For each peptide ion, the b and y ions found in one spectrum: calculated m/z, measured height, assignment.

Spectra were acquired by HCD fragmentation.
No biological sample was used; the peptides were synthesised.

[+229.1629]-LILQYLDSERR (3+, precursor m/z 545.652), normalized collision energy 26
166.11(1.000) y2^2
175.12(0.150) y1
274.15(0.750) y4^2
331.22(0.020) y2
331.66(0.050) y5^2
343.25(0.030) b1
388.21(0.030) y6^2
456.34(0.100) b2
469.74(0.040) y7^2
547.29(0.040) y4
569.42(0.160) b3
590.31(0.020) y9^2
646.85(0.070) y10^2
662.32(0.090) y5
697.48(0.290) b4
730.92(0.250) b10^2
775.41(0.040) y6
860.54(0.140) b5
938.47(0.020) y7
973.63(0.020) b6
1088.66(0.240) b7
1304.73(0.230) b9

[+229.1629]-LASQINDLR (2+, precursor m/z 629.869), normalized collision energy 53
175.12(0.790) y1
288.20(1.000) y2
343.25(0.360) b1
403.23(0.020) y3
414.29(0.290) b2
501.32(0.240) b3
629.38(0.180) b4
630.36(0.010) y5
742.47(0.010) b5
845.45(0.010) y7
916.48(0.010) y8

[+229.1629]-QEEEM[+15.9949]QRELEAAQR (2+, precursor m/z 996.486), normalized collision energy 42
175.12(1.000) y1
303.18(0.120) y2
358.23(0.630) b1
374.21(0.140) y3
445.25(0.800) y4
487.27(0.470) b2
550.79(0.100) y9^2
574.29(0.120) y5
616.31(0.600) b3
687.38(0.300) y6
745.36(0.450) b4
816.42(0.300) y7

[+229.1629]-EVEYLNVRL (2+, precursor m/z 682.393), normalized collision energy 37
132.10(0.070) y1
288.20(0.110) y2
359.21(0.780) b1
387.27(0.120) y3
458.28(0.320) b2
501.31(0.340) y4
587.32(0.910) b3
614.40(0.090) y5
616.85(0.520) b8^2
750.39(1.000) b4
777.46(0.370) y6
863.47(0.580) b5
906.50(0.290) y7
977.51(0.560) b6
1005.57(0.450) y8
1076.58(0.160) b7

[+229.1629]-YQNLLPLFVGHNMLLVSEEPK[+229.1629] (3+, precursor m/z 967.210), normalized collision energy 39
376.28(0.100) y1
393.23(0.080) b1
473.33(1.000) y2
521.29(0.080) b2
602.37(0.130) y3
635.34(0.230) b3
731.41(0.100) y4
748.42(0.450) b4
756.43(0.100) b11^2
813.45(0.340) b12^2
818.45(0.370) y5
861.50(0.820) b5
878.97(0.140) b13^2
917.51(0.230) y6
935.52(0.090) b14^2
958.56(0.020) b6
992.06(0.030) b15^2
1030.60(0.140) y7
1041.59(0.010) b16^2
1071.64(0.140) b7
1143.68(0.080) y8
1218.71(0.090) b8
1274.72(0.050) y9
1317.78(0.080) b9
1374.80(0.090) b10
1388.77(0.020) y10

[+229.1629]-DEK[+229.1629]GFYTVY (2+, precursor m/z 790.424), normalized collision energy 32
182.08(0.030) y1
281.15(0.030) y2
345.20(0.080) b1
444.76(0.040) b4^2
474.24(0.040) b2
518.30(0.260) b5^2
599.83(0.450) b6^2
650.35(1.000) b7^2
699.89(0.620) b8^2
831.50(0.030) b3
888.52(0.040) b4
1035.59(0.080) b5
1106.61(0.050) y7
1198.65(0.060) b6
1235.65(0.070) y8
1299.70(0.040) b7

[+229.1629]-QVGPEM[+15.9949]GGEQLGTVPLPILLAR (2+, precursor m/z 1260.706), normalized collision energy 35
175.12(0.190) y1
246.16(0.080) y2
358.23(1.000) b1
359.24(0.100) y3
457.30(0.700) b2
472.32(0.110) y4
514.32(0.390) b3
585.41(0.020) y5
611.37(0.040) b4
682.46(0.410) y6
740.41(0.320) b5
795.55(0.030) y7
887.45(0.070) b6
892.60(0.920) y8
944.47(0.030) b7
991.67(0.220) y9
1001.49(0.020) b8
1032.56(0.020) y20^2
1082.10(0.020) y21^2
1092.71(0.100) y10
1130.53(0.060) b9
1149.74(0.470) y11
1258.59(0.080) b10
1262.82(0.200) y12
1371.68(0.070) b11
1390.88(0.210) y13
1428.70(0.020) b12
1519.92(0.080) y14
1529.75(0.060) b13
1576.94(0.120) y15
1628.82(0.110) b14
1633.96(0.280) y16
1781.00(0.030) y17
1838.95(0.040) b16

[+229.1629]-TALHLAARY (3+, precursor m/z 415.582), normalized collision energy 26
326.70(0.460) b4^2
331.22(0.020) b1
365.70(0.140) y6^2
383.24(0.070) b5^2
402.26(0.230) b2
409.22(0.090) y3
418.76(0.040) b6^2
454.28(0.010) b7^2
480.26(0.620) y4
515.34(1.000) b3
593.34(0.710) y5
652.40(0.110) b4
730.40(0.050) y6

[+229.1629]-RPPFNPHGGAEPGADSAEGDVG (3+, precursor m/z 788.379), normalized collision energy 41
175.11(0.110) y2
386.27(0.400) b1
421.25(0.180) b5^2
469.77(0.200) b6^2
538.30(0.260) b7^2
566.81(0.180) b8^2
595.33(0.420) b9^2
630.84(0.450) b10^2
695.36(1.000) b11^2
727.45(0.030) b4
743.89(0.050) b12^2
772.40(0.130) b13^2
807.92(0.050) b14^2
841.49(0.180) b5
865.43(0.110) b15^2
908.95(0.020) b16^2
938.54(0.020) b6
1075.60(0.040) b7
1260.68(0.010) b10
1389.72(0.050) b11

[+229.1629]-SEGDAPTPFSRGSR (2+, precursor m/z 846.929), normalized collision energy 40
175.12(0.200) y1
262.15(0.040) y2
317.20(0.120) b1
319.17(0.090) y3
403.72(0.030) y7^2
446.24(0.180) b2
475.27(0.030) y4
502.77(0.030) y9^2
503.27(0.070) b3
538.29(0.190) y10^2
562.31(0.020) y5
618.29(1.000) b4
624.31(0.020) y12^2
689.33(0.230) b5
716.36(0.020) b12^2
759.87(0.050) b13^2
786.38(0.050) b6
806.43(0.050) y7
887.43(0.130) b7
1004.53(0.030) y9
1075.56(0.160) y10
1131.55(0.040) b9
1247.61(0.020) y12